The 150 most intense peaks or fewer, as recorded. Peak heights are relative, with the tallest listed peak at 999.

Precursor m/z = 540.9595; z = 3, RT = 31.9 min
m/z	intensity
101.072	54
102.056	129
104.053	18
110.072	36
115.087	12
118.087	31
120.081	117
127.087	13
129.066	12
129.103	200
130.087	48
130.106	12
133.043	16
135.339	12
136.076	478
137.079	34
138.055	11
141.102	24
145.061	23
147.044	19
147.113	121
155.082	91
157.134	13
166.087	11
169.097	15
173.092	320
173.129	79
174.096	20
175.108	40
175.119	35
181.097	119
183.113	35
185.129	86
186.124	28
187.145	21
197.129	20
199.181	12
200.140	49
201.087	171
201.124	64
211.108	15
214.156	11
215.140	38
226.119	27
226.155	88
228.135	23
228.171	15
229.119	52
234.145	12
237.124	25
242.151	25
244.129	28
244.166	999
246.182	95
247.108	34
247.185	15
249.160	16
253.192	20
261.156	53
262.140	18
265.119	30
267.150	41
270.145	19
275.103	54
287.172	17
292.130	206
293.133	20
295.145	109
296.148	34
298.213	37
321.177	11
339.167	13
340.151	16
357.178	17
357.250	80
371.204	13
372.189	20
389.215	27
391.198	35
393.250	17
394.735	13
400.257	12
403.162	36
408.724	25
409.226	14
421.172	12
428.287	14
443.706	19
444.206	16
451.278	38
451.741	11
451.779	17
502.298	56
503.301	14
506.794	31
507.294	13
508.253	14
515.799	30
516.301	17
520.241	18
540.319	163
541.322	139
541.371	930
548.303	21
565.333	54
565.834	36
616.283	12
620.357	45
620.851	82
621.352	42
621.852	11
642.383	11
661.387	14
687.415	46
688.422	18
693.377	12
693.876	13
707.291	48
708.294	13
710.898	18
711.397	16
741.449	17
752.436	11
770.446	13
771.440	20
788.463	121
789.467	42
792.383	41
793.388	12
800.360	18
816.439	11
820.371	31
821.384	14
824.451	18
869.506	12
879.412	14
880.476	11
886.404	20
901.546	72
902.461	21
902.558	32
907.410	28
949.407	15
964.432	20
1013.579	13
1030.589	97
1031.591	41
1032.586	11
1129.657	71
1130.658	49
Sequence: AEYQVEITK(+57.02)LQNK (0.90)
Mods: carbamidomethylation on K9
Mass error: +2.9 ppm
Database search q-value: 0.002
Protein match: Major antigen-like (LOC116302485, A0A6P8ILG1)
Peak labels:
m/z 136.076: imm(Y)
m/z 173.092: a(2)
m/z 129.103: y(1)-18
m/z 201.087: b(2)
m/z 102.056: imm(E)
m/z 788.463: y(6)
m/z 147.113: y(1)
m/z 1030.589: y(8)
m/z 620.851: y(10)-17^2
m/z 901.546: y(7)
m/z 1129.657: y(9)
m/z 502.298: y(4)
m/z 101.072: imm(Q)
m/z 565.333: y(9)^2
m/z 261.156: y(2)
m/z 1130.658: y(9) 13C
m/z 130.087: y(1)-17
m/z 687.415: y(5)
m/z 620.357: y(10)-18^2
m/z 789.467: y(6) 13C
m/z 621.352: y(10)-17^2 13C
m/z 1031.591: y(8) 13C
m/z 451.278: y(7)^2
m/z 403.162: internal EYQ-18
m/z 565.834: y(9)^2 13C
m/z 391.198: internal YQV
m/z 137.079: imm(Y) 13C
m/z 506.794: y(8)-18^2
m/z 515.799: y(8)^2
m/z 244.129: y(2)-17
m/z 389.215: y(3)
m/z 372.189: y(3)-17
m/z 771.440: y(6)-17
m/z 174.096: a(2) 13C
m/z 520.241: internal EYQV
m/z 688.422: y(5) 13C
m/z 710.898: y(11)^2
m/z 516.301: y(8)^2 13C
m/z 451.779: y(7)^2 13C
m/z 357.178: internal QVE
m/z 711.397: y(11)^2 13C
m/z 503.301: y(4) 13C
m/z 339.167: internal QVE-18
m/z 394.735: y(6)^2
m/z 770.446: y(6)-18
m/z 507.294: y(8)-18^2 13C
m/z 371.204: y(3)-18
m/z 400.257: internal ITK(+57.02)
m/z 130.106: y(1)-18 13C
m/z 421.172: internal EYQ
m/z 1032.586: y(8) 13C2
m/z 621.852: y(10)-17^2 13C2

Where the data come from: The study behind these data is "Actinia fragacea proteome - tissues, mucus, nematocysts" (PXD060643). The sample originates from Actinia fragacea. Recorded for this sample: extract: SDT buffer protein extract, trypsin digest. Protein digestion was performed with trypsin. Spectra were acquired by HCD fragmentation; the instrument was Q Exactive HF.